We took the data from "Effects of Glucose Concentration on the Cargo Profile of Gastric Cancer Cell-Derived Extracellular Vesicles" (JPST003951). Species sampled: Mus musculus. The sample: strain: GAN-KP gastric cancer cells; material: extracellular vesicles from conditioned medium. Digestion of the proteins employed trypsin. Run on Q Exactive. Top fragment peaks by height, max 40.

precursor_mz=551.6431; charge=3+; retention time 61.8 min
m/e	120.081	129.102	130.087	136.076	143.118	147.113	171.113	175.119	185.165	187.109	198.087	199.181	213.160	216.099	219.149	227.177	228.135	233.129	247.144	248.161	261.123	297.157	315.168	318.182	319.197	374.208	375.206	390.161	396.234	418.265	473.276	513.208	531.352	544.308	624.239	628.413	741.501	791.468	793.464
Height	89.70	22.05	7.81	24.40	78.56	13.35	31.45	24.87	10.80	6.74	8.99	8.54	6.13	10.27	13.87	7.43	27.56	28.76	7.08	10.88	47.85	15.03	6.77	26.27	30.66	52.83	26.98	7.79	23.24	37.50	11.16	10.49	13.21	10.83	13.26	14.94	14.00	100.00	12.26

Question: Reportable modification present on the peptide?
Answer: No, there is none to report.

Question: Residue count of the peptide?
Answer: Length: 15 residues.

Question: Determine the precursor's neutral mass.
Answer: The neutral mass is 1651.907 Da, from (m/z − 1.00728) × 3.

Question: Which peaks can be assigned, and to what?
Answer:
147.113 y(1)+
248.161 y(2)+
319.197 y(3)+
418.265 y(4)+
531.352 y(5)+
791.468 y(7)+
396.234 y(7)++
171.113 b(2)+
318.182 b(3)+
129.102 y(1)-H2O+
130.087 y(1)-NH3+
143.118 a(2)+
185.165 int. LV-CO
187.109 int. SV
198.087 int. QS-H2O
213.160 int. LV
216.099 int. QS
219.149 int. FV-CO
228.135 int. VQ
233.129 int. PY-CO
247.144 int. FV
261.123 int. PY
297.157 int. VQS-H2O
315.168 int. VQS
374.208 int. PYL
375.206 int. FVQ
473.276 int. PYLV
120.081 immonium F
136.076 immonium Y

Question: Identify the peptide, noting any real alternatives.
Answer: GIFVQSVMPYLVATK
How sure: high
Other contenders: -

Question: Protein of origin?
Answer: Very-long-chain 3-oxoacyl-CoA reductase (Hsd17b12, O70503), residues 224 to 238.

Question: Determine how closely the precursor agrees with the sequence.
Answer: From the calculated m/z, 551.6409, an error of +4.1 ppm follows.

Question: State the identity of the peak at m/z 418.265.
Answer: That's y(4)+ at m/z 418.265, in other words the last 4 residues (VATK), charge 1+.